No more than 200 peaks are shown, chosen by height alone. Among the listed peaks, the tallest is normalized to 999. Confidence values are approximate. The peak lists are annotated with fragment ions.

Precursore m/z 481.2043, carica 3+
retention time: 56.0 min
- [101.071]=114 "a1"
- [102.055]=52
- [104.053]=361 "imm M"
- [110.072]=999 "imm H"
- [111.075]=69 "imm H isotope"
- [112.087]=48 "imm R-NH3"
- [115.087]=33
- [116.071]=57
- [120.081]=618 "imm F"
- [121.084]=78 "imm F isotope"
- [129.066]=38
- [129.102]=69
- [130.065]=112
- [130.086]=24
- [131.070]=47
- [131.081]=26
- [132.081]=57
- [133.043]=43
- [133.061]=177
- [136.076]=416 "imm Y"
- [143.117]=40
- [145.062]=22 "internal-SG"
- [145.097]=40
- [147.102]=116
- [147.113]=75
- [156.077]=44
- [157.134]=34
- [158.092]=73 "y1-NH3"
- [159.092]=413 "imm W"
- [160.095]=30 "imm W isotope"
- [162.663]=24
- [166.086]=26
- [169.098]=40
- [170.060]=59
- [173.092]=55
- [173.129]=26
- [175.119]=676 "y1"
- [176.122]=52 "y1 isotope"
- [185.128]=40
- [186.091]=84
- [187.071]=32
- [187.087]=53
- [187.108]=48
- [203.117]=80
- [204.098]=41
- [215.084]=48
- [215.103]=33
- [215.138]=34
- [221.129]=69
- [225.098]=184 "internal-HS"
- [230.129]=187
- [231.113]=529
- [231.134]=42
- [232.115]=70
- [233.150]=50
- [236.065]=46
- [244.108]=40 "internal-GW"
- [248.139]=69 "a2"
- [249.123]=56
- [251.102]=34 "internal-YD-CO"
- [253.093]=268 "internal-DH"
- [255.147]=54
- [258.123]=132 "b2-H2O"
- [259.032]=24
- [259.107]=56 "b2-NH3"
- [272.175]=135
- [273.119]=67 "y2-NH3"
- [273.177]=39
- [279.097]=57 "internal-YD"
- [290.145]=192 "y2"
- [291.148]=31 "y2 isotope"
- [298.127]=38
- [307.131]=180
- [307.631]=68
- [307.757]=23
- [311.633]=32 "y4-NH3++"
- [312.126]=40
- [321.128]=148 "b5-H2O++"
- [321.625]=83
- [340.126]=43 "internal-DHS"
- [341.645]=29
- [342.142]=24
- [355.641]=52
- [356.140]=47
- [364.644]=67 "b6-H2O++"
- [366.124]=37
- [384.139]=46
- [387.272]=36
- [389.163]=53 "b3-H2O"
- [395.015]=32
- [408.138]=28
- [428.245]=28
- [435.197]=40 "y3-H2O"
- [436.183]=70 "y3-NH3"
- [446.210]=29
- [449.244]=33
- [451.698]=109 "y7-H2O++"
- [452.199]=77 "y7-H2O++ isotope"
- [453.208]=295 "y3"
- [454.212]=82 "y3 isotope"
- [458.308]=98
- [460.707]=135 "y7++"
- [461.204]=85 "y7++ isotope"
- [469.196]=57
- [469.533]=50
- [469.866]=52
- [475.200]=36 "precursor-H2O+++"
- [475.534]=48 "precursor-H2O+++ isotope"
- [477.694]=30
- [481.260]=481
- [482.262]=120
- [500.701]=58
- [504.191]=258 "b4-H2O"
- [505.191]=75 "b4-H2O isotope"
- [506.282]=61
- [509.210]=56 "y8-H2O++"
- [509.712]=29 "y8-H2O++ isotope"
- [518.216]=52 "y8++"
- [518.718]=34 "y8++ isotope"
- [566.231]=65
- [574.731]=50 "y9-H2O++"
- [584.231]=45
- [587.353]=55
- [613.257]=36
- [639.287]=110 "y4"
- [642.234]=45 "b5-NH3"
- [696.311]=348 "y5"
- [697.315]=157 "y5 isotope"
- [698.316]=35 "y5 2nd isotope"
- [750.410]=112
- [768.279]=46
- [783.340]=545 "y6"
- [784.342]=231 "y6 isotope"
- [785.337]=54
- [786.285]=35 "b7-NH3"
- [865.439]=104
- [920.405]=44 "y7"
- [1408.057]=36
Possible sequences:
1) QFMDHSGWYDR [99%]
PTMs: none; Monoisotopic mass: 1440.5881 Da; Precursor error: +2.1 ppm; Explained intensity: 61%; Bonds covered: 8 of 10; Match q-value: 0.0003; Order not shown by the fragments: Q1-M3

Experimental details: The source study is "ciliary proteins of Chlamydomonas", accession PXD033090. Sample organism: Chlamydomonas reinhardtii. Recorded for this sample: strain: 21gr (CC-1690, mt+); genotype: wild type; material: cilia. The digest was prepared with trypsin. Measured on Q Exactive HF (HCD).